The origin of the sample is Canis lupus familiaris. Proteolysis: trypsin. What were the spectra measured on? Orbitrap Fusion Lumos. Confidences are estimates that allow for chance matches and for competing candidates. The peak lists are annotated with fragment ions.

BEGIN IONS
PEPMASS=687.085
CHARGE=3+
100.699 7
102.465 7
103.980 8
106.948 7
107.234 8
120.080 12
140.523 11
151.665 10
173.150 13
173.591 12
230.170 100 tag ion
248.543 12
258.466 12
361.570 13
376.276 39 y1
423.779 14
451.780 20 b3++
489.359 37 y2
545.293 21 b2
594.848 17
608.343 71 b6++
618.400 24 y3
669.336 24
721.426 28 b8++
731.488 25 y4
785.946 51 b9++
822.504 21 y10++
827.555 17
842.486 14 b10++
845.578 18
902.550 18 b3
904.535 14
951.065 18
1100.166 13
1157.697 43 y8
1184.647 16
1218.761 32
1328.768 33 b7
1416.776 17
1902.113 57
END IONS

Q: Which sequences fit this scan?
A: (tmt)-WEK(tmt)PSEILEIK(tmt)
Match confidence: 0.99
Also possible: none found